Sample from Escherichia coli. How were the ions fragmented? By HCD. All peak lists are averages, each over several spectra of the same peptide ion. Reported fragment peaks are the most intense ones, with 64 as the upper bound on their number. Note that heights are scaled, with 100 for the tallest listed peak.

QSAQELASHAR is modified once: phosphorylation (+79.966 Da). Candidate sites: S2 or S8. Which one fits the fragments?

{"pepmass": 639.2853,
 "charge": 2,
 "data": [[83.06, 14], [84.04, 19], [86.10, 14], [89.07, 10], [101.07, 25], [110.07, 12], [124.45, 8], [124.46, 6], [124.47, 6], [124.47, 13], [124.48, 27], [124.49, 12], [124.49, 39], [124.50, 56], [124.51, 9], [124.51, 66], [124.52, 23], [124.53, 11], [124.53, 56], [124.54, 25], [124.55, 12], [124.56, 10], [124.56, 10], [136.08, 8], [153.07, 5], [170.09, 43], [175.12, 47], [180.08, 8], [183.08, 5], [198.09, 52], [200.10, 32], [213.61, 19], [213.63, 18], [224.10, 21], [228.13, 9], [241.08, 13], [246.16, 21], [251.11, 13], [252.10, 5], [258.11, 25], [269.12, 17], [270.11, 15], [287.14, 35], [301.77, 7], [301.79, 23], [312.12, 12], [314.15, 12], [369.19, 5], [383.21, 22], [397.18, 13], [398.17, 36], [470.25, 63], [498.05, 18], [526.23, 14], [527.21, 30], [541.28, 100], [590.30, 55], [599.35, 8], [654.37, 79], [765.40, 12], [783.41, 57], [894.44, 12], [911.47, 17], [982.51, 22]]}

S2 is the site: QS[+79.9663]AQELASHAR. The signal assigned to y_4 at 470.25, y_5 at 541.28 and y_6 at 654.37 is compatible with S2 and not with S8.

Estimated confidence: 99%
Labelled peaks: 175.12 (y_1), 246.16 (y_2), 383.21 (y_3), 470.25 (y_4), 541.28 (y_5), 654.37 (y_6), 783.41 (y_7), 911.47 (y_8), 982.51 (y_9), 765.40 (y_7-H2O), 894.44 (y_8-NH3), 198.09 (b_2-H3PO4), 269.12 (b_3-H3PO4), 397.18 (b_4-H3PO4), 526.23 (b_5-H3PO4), 101.07 (a_1), 590.30 (parent-H3PO4++), 200.10 (internal AQ), 258.11 (internal QE), 84.04 (Imm-E-H2O), 86.10 (Imm-L/I), 110.07 (Imm-H)